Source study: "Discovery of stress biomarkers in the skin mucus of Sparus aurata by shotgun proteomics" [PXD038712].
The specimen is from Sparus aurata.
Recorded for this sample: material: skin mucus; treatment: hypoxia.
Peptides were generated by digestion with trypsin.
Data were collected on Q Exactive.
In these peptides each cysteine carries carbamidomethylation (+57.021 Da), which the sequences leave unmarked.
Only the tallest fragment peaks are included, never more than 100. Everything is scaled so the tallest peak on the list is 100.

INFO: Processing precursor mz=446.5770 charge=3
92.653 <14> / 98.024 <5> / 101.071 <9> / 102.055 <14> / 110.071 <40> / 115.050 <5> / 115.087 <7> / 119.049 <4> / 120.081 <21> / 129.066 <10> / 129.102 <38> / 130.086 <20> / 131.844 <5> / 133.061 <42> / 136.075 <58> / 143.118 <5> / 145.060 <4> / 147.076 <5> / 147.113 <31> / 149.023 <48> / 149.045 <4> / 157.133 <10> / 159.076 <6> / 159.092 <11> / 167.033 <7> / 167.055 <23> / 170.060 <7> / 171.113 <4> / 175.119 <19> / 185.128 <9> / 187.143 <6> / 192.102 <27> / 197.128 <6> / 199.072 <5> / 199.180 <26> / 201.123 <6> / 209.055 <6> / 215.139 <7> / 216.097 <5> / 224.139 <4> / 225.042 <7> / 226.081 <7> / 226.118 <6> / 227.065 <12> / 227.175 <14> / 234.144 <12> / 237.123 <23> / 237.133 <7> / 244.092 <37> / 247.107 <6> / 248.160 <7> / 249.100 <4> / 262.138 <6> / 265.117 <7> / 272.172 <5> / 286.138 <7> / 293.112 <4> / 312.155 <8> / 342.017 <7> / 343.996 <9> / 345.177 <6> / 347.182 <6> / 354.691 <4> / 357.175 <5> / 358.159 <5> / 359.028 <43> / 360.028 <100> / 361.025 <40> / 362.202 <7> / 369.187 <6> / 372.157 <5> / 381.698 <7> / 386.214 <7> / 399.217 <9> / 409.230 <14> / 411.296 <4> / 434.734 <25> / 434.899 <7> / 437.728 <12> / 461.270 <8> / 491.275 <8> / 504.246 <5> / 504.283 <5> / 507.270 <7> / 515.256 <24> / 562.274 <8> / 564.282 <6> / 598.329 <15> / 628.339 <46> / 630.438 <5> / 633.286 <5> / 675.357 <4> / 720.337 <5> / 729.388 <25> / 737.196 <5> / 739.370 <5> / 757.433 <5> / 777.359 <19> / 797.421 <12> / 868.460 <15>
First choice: DQLLAAQHVQSK
Estimated confidence: very strong
Modifications: none
Molecular formula: C57H96N18O19
Theoretical neutral mass: 1336.7099 Da
Bond coverage: 9 of 11
Protein match: Spectrin alpha chain, non-erythrocytic 1 (SPTAN1, A0A671Y1K4)
Protein's organism: Sparus aurata
Neutral mass: 1336.709 Da
Order taken from the database: D1-Q2, A6-Q7
Labelled peaks: imm. Q 101.071; imm. H 110.071; y1-H2O 129.102; y1-NH3 130.086; y1 147.113; a2 216.097; b2-H2O 226.081; b2-NH3 227.065; y2 234.144; b2 244.092; y3-NH3 345.177; y6-H2O(2+) 354.691; b3 357.175; y3 362.202; y7(2+) 399.217; y8(2+) 434.734; y4 461.270; y9(2+) 491.275; y5 598.329; y7 797.421; y8 868.460